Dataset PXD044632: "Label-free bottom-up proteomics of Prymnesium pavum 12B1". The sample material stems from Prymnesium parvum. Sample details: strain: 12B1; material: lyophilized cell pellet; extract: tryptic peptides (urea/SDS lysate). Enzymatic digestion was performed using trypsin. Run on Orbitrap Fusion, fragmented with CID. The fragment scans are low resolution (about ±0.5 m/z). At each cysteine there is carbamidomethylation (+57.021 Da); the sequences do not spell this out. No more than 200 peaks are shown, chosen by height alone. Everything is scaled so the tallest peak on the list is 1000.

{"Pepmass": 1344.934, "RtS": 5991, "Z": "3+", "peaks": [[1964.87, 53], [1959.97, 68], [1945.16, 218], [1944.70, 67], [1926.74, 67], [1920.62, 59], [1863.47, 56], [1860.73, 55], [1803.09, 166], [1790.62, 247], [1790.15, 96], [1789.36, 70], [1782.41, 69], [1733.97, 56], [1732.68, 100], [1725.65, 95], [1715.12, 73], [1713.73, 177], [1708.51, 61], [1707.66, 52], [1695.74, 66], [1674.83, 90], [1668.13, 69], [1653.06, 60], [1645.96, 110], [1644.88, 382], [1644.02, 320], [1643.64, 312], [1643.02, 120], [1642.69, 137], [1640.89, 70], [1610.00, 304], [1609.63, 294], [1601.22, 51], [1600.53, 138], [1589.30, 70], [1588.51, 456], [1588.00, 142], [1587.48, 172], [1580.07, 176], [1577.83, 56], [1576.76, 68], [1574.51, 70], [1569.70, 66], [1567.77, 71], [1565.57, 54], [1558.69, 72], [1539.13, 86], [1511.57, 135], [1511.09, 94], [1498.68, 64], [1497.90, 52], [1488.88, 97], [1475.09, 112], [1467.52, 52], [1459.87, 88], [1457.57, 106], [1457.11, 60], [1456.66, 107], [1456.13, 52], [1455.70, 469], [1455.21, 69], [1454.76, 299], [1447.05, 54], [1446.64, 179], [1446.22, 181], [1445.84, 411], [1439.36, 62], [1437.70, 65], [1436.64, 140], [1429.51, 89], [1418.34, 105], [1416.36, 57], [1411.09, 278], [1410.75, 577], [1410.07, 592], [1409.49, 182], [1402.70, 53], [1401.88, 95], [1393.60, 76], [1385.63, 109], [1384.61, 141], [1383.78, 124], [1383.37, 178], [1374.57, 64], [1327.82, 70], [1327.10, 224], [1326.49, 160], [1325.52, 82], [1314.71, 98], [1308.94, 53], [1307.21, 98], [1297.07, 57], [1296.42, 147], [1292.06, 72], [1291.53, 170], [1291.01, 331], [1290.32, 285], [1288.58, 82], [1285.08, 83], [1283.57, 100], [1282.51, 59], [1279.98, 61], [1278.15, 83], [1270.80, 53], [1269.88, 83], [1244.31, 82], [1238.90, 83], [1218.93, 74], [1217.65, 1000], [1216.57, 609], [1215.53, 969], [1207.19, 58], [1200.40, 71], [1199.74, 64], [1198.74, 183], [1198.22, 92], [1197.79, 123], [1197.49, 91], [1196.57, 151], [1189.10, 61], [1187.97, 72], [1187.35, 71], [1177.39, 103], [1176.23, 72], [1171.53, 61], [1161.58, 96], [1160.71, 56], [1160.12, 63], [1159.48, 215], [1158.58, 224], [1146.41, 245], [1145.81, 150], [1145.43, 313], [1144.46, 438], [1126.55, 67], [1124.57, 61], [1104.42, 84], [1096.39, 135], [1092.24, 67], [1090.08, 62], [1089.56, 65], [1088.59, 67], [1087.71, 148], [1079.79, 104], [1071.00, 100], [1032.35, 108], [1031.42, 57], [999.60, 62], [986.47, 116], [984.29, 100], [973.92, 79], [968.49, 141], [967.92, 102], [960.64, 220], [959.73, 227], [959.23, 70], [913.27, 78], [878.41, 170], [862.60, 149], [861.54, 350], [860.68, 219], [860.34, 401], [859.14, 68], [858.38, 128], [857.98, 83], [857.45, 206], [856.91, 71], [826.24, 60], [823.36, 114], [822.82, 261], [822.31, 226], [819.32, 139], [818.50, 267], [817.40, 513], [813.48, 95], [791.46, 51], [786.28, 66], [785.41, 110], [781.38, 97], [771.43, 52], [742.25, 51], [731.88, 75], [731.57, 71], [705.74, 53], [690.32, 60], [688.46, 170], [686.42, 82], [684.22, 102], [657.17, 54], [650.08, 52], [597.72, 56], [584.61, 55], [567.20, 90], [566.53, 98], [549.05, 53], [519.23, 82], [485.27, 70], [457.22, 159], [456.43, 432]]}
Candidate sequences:
  (ac)-ADTTKEEPTEAPAAGDEDDNGYAPEEEAQVEFQPLVK - 95%
Mods: acetylation on the N-terminus | Molecular formula: C172H258N42O70 | Calculated mass: 4031.7920 Da | Cleavages seen: 15 of 36 | Source protein: RanBD1 domain-containing protein (AB1Y20_021016, A0AB34JL32) | Organism: Prymnesium parvum | Neutral mass: 4031.780 Da
Fragment matches:
- 1215.53: b11
- 1216.57: b11+i
- 1410.07: y26²⁺
- 817.40: b7
- 1144.46: b10
- 456.43: y4
- 860.34: y7
- 1145.43: b10+i
- 1454.76: b14
- 1290.32: y23²⁺
- 818.50: b7+i
- 959.73: y8
- 1158.58: y10
- 1713.73: y15
- 1587.48: b30²⁺
- 688.46: b6
- 878.41: b17²⁺
- 1087.71: y9
- 1642.69: y14 or b31-H2O²⁺
- 1511.57: b15
- 1383.78: b13
- 1325.52: y24²⁺
- 731.57: y6
- 1789.36: b33²⁺
- 1088.59: y9+i
- 1126.55: b10-H2O